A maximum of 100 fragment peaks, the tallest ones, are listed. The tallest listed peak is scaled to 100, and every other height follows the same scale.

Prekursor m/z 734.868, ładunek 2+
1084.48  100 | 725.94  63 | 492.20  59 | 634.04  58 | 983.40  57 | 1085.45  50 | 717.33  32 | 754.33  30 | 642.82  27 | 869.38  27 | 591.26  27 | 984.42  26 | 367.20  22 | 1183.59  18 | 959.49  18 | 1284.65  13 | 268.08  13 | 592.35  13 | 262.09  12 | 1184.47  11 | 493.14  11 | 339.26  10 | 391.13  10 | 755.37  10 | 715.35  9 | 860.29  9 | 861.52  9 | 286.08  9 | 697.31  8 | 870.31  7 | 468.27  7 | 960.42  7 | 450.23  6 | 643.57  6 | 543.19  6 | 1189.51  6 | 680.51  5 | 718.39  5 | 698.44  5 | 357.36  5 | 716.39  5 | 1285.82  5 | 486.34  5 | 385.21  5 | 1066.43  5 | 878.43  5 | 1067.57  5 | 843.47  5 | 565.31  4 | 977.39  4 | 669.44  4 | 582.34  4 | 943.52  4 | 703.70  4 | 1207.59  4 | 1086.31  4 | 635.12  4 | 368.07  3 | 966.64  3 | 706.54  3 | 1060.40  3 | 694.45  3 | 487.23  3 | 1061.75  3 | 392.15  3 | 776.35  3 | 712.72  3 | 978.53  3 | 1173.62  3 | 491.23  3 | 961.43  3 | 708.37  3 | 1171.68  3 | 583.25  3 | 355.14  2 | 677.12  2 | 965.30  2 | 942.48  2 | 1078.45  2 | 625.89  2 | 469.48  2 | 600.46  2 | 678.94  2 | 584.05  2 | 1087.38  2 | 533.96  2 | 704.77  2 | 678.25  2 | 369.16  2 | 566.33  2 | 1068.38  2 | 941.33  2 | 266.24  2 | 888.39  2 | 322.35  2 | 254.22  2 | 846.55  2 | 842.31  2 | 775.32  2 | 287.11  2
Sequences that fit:
1) LATVTNDYVTESR (prob. 99%)
Mods: none | Chemical formula: C62H101N17O24 | Monoisotopic mass: 1467.7205 Da | Bonds covered: 10 of 12 | Species: Thermaerobacillus caldiproteolyticus | Neutral mass: 1467.721 Da | Order taken from the database: L1-A2, S12-R13
Labelled peaks: 262.09 = y2, 268.08 = b3-H2O, 286.08 = b3, 367.20 = b4-H2O, 368.07 = b4-H2O isotope, 385.21 = b4, 391.13 = y3, 392.15 = y3 isotope, 468.27 = b5-H2O, 486.34 = b5, 492.20 = y4, 493.14 = y4 isotope, 582.34 = b6-H2O, 591.26 = y5, 642.82 = y11++, 697.31 = b7-H2O, 715.35 = b7, 716.39 = b7 isotope, 725.94 = precursor-H2O++, 754.33 = y6, 755.37 = y6 isotope, 860.29 = b8-H2O, 869.38 = y7, 870.31 = y7 isotope, 878.43 = b8, 959.49 = b9-H2O, 977.39 = b9, 978.53 = b9 isotope, 983.40 = y8, 984.42 = y8 isotope, 1060.40 = b10-H2O, 1066.43 = y9-H2O, 1078.45 = b10, 1084.48 = y9, 1085.45 = y9 isotope, 1183.59 = y10, 1184.47 = y10 isotope, 1189.51 = b11-H2O, 1207.59 = b11, 1284.65 = y11, 1285.82 = y11 isotope

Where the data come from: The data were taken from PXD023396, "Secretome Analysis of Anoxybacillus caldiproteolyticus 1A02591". The sample was taken from Thermaerobacillus caldiproteolyticus. Experimental condition: strain: 1A02591; material: culture supernatant (secretome); medium: casein medium (0.3% casein, 0.2% yeast extract, artificial seawater, pH 7.5); time: 12 h growth at 55°C; extract: TCA/acetone precipitated proteins, trypsin digest; genome: JAEILW000000000. Proteins were digested with trypsin. Spectra were acquired by CID fragmentation; the instrument was LTQ Orbitrap Elite. MS2 resolution: low (0.5 m/z tolerance).